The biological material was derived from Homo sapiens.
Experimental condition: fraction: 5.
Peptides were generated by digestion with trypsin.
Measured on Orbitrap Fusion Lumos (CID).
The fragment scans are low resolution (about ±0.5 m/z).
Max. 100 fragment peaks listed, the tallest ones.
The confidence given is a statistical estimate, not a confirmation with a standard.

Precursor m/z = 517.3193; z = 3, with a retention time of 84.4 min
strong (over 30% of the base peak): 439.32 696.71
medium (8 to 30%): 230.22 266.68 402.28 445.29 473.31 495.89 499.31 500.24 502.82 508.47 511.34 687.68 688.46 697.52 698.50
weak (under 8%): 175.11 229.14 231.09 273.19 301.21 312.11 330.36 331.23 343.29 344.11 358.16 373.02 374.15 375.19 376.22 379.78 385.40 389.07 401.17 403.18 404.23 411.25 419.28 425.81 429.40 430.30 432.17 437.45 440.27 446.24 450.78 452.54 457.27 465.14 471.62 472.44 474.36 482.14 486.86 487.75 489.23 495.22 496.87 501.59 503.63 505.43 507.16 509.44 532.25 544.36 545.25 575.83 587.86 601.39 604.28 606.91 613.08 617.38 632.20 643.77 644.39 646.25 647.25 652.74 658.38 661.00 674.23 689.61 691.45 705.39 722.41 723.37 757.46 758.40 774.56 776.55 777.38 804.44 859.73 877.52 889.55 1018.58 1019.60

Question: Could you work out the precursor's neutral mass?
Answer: Result 1548.936 Da; calc: (m/z − 1.00728) × 3.

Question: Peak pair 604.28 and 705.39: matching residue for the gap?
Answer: The observed gap, 101.11, agrees with the residue mass of threonine (T), 101.05.

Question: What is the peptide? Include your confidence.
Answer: [+229.1629]-GGLFTALEK[+229.1629]R
Posterior probability: 99%

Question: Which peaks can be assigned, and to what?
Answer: y(1) +R at 175.11, y(2)++ +K[+229.1629] at 266.68, b(3) +[+229.1629]-GGL at 457.27, b(4) +F at 604.28, b(5) +T at 705.39, b(6) +A at 776.55, b(7) +L at 889.55, b(7)++ at 445.29, b(8) +E at 1018.58, b(9)++ +K[+229.1629] at 688.46, b(3)-H2O at 439.32, a(3) at 429.40, prec-H2O+++ at 511.34, b(3)-H2O iso1 at 440.27, b(6) iso1 at 777.38, b(8) iso1 at 1019.60

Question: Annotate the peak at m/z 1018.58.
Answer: The signal at m/z 1018.58 is annotated b(8): the first 8 residues (GGLFTALE), charge 1+.

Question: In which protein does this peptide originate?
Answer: Chromodomain-helicase-DNA-binding protein 1-like (CHD1L, Q86WJ1), residues 749 to 758.